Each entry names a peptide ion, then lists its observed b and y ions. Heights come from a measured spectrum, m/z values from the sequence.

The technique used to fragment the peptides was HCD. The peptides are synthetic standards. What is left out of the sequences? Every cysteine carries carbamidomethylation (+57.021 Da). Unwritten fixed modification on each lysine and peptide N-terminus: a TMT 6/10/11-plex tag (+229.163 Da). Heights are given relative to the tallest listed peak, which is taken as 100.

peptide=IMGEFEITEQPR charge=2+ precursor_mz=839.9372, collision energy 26
{343.254, 100} [b1]
{1336.620, 72} [y11]
{400.230, 55} [y3]
{474.295, 41} [b2]
{936.470, 40} [b6]
{1205.580, 40} [y10]
{660.359, 35} [b4]
{743.405, 30} [y6]
{1279.644, 30} [b9]
{272.172, 28} [y2]
{1019.516, 28} [y8]
{1407.703, 26} [b10]
{1049.554, 25} [b7]
{1150.602, 14} [b8]
{630.321, 13} [y5]
{807.427, 13} [b5]
{872.447, 12} [y7]
{531.316, 9} [b3]
{1148.558, 9} [y9]
{175.119, 8} [y1]
{529.273, 5} [y4]
{1504.755, 4} [b11]

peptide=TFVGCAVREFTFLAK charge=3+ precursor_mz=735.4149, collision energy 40
{447.313, 100} [y2]
{376.276, 97} [y1]
{865.444, 78} [b6]
{478.286, 69} [b2]
{331.218, 63} [b1]
{560.397, 59} [y3]
{577.355, 47} [b3]
{707.465, 47} [y4]
{794.407, 46} [b5]
{808.513, 38} [y5]
{964.512, 34} [b7]
{937.513, 32} [y14²⁺]
{634.376, 28} [b4]
{814.445, 26} [y12²⁺]
{955.581, 25} [y6]
{1084.624, 24} [y7]
{560.810, 21} [b8²⁺]
{822.924, 21} [b12²⁺]
{879.466, 19} [b13²⁺]
{749.390, 18} [b11²⁺]
{863.979, 15} [y13²⁺]
{914.984, 12} [b14²⁺]
{625.332, 9} [b9²⁺]
{698.866, 6} [b10²⁺]
{705.919, 6} [y10²⁺]
{1627.883, 6} [y12]
{1644.841, 6} [b12]
{620.866, 4} [y8²⁺]
{785.934, 4} [y11²⁺]
{670.400, 3} [y9²⁺]
{1240.725, 3} [y8]
{1497.772, 3} [b11]
{1828.962, 3} [b14]
{1249.656, 1} [b9]
{1396.724, 1} [b10]
{1757.925, 1} [b13]

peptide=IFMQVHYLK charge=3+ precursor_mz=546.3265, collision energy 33
{652.423, 100} [y3]
{489.360, 85} [y2]
{848.490, 68} [b5]
{493.278, 65} [b6²⁺]
{749.422, 61} [b4]
{395.245, 54} [y4²⁺]
{376.276, 42} [y1]
{789.482, 24} [y4]
{621.363, 23} [b3]
{574.810, 20} [b7²⁺]
{490.323, 10} [b2]
{343.254, 6} [b1]
{631.352, 5} [b8²⁺]
{647.863, 4} [y8²⁺]
{444.779, 3} [y5²⁺]
{888.550, 3} [y5]
{574.328, 2} [y7²⁺]
{985.549, 2} [b6]

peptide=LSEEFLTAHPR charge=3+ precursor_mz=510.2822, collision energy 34
{688.371, 100} [b4]
{581.315, 96} [y5]
{835.440, 62} [b5]
{480.268, 39} [y4]
{559.329, 31} [b3]
{694.399, 31} [y6]
{272.172, 30} [y2]
{409.231, 23} [y3]
{291.161, 12} [y5²⁺]
{205.119, 10} [y3²⁺]
{430.286, 9} [b2]
{948.524, 8} [b6]
{175.119, 7} [y1]
{841.468, 7} [y7]
{343.254, 6} [b1]
{347.703, 6} [y6²⁺]
{240.638, 4} [y4²⁺]
{421.238, 2} [y7²⁺]
{1049.572, 2} [b7]
{1120.609, 2} [b8]

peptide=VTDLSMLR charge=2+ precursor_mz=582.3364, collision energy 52
{545.313, 100} [b3]
{175.119, 74} [y1]
{329.239, 25} [b1]
{619.360, 21} [y5]
{658.397, 20} [b4]
{745.429, 14} [b5]
{430.286, 9} [b2]
{288.203, 7} [y2]
{419.243, 5} [y3]
{506.276, 5} [y4]
{835.434, 2} [y7]
{734.387, 1} [y6]

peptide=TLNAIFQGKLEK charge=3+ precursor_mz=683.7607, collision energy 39
{629.382, 100} [b4]
{331.218, 88} [b1]
{376.276, 86} [y1]
{654.408, 73} [y7²⁺]
{742.466, 73} [b5]
{558.345, 69} [b3]
{618.402, 48} [y3]
{505.318, 47} [y2]
{516.845, 47} [y5²⁺]
{444.302, 45} [b2]
{803.490, 45} [y10²⁺]
{716.440, 44} [b9²⁺]
{580.874, 38} [y6²⁺]
{860.032, 34} [y11²⁺]
{746.469, 31} [y9²⁺]
{710.950, 28} [y8²⁺]
{1032.682, 28} [y5]
{889.534, 27} [b6]
{837.503, 25} [b11²⁺]
{488.334, 16} [y4²⁺]
{772.982, 16} [b10²⁺]
{1017.593, 12} [b7]
{1307.809, 12} [y7]
{1160.740, 11} [y6]
{975.660, 5} [y4]
{1074.615, 5} [b8]

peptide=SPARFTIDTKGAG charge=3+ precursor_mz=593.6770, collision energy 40
{559.314, 100} [b8²⁺]
{662.403, 73} [y5]
{317.202, 61} [b1]
{777.430, 38} [y6]
{321.200, 36} [b4²⁺]
{561.356, 26} [y4]
{485.292, 25} [b3]
{731.914, 17} [y12²⁺]
{890.514, 16} [y7]
{1117.620, 12} [b8]
{991.562, 9} [y8]
{445.258, 8} [b6²⁺]
{1138.631, 8} [y9]
{609.838, 6} [b9²⁺]
{445.761, 4} [y7²⁺]
{501.800, 4} [b7²⁺]
{788.462, 4} [b5]
{889.509, 4} [b6]
{147.076, 3} [y2]
{641.393, 3} [b4]
{204.098, 2} [y3]
{394.734, 2} [b5²⁺]
{414.255, 2} [b2]
{1002.593, 2} [b7]
{1218.668, 2} [b9]

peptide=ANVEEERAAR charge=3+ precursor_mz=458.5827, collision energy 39
{301.672, 100} [y5²⁺]
{415.250, 76} [b2]
{514.319, 51} [b3]
{175.119, 47} [y1]
{643.361, 35} [b4]
{366.193, 32} [y6²⁺]
{237.151, 29} [y4²⁺]
{317.193, 28} [y3]
{772.404, 21} [b5]
{301.207, 18} [b1]
{600.315, 16} [b9²⁺]
{529.277, 15} [b7²⁺]
{537.270, 15} [y9²⁺]
{246.156, 11} [y2]
{480.249, 6} [y8²⁺]
{564.796, 6} [b8²⁺]
{602.337, 5} [y5]
{473.294, 4} [y4]
{901.446, 4} [b6]
{430.715, 3} [y7²⁺]
{731.379, 3} [y6]

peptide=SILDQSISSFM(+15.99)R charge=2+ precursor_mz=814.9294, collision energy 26
{658.397, 100} [b4]
{971.461, 48} [y8]
{430.286, 27} [b2]
{317.202, 23} [b1]
{543.370, 20} [b3]
{175.119, 17} [y1]
{786.456, 16} [b5]
{986.572, 15} [b7]
{873.488, 13} [b6]
{1086.488, 10} [y9]
{1199.573, 10} [y10]
{1073.604, 9} [b8]
{643.287, 7} [y5]
{843.403, 6} [y7]
{1160.636, 6} [b9]
{1312.657, 6} [y11]
{1307.704, 5} [b10]
{1454.740, 5} [b11]
{556.255, 3} [y4]
{322.154, 2} [y2]
{469.223, 1} [y3]

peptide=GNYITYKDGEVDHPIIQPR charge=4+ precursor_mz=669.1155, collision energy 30
{907.472, 100} [b12²⁺]
{723.451, 94} [y6]
{362.229, 50} [y6²⁺]
{976.002, 38} [b13²⁺]
{651.004, 31} [b13³⁺]
{513.314, 25} [y4]
{800.425, 25} [b10²⁺]
{707.393, 19} [b8²⁺]
{430.759, 12} [y7²⁺]
{564.298, 12} [b3]
{626.398, 12} [y5]
{801.430, 12} [b17³⁺]
{849.959, 12} [b11²⁺]
{630.838, 6} [y11²⁺]
{649.879, 6} [b7²⁺]
{721.049, 6} [b15³⁺]

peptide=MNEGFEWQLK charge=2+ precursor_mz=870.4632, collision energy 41
{376.276, 100} [y1]
{937.429, 80} [b6]
{489.360, 72} [y2]
{361.211, 56} [b1]
{661.318, 54} [b4]
{808.386, 46} [b5]
{475.254, 44} [b2]
{604.296, 42} [b3]
{617.418, 29} [y3]
{803.498, 26} [y4]
{1123.508, 20} [b7]
{1251.567, 16} [b8]
{932.540, 10} [y5]
{1136.630, 8} [y7]
{633.340, 4} [y8²⁺]
{540.308, 3} [y6²⁺]
{1265.673, 3} [y8]
{1364.651, 3} [b9]
{1379.716, 3} [y9]

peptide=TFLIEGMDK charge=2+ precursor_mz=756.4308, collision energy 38
{376.276, 100} [y1]
{591.370, 80} [b3]
{478.286, 66} [b2]
{331.218, 53} [b1]
{679.365, 47} [y4]
{808.407, 35} [y5]
{704.454, 33} [b4]
{833.497, 26} [b5]
{921.491, 22} [y6]
{491.303, 17} [y2]
{1136.586, 13} [b8]
{890.518, 11} [b6]
{1034.575, 11} [y7]
{1181.644, 11} [y8]
{622.343, 8} [y3]
{1021.559, 4} [b7]